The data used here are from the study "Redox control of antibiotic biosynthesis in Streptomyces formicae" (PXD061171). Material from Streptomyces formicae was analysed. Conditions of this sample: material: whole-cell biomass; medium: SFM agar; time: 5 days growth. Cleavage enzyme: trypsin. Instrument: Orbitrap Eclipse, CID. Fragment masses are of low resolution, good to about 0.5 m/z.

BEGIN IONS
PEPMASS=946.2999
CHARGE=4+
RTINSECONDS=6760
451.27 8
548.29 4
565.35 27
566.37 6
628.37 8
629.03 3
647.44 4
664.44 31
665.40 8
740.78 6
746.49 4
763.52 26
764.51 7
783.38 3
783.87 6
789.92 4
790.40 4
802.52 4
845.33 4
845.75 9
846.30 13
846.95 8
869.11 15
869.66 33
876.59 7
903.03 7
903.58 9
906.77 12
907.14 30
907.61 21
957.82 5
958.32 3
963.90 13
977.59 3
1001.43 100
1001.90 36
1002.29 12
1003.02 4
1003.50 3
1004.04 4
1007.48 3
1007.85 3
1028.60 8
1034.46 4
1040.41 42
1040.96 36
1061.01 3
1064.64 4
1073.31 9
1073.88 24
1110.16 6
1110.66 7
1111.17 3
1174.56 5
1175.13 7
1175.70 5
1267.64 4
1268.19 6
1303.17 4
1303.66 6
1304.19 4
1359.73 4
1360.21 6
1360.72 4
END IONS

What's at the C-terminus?
Lysine, K.

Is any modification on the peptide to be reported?
Yes, the peptide is modified: a TMTpro tag on the N-terminus, oxidation on M2, a TMTpro tag on K6 and a TMTpro tag on K27.

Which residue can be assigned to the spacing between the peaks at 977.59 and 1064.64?
For a gap of 87.05, the match is serine (S), with residue mass 87.03.

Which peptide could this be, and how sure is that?
(tmtpro)-VM(ox)QSGK(tmtpro)PLLIIAEDVEGEALSTLVVNK(tmtpro)
How sure: 0.99

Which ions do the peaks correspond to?
451.27 y(1), 565.35 y(2), 664.44 y(3), 763.52 y(4), 876.59 y(5), 977.59 y(6), 1064.64 y(7), 1110.16 b(15) 2+, 1303.17 b(19) 2+, 548.29 y(2)-NH3, 647.44 y(3)-NH3, 746.49 y(4)-NH3, 566.37 y(2) isotope, 665.40 y(3) isotope, 764.51 y(4) isotope

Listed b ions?
b15 and b19.

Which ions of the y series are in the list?
y1, y2, y3, y4, y5, y6 and y7.

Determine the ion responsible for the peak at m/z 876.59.
At m/z 876.59 the ion is y(5), which denotes the last 5 residues (LVVNK), charge 1+.

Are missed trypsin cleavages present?
None.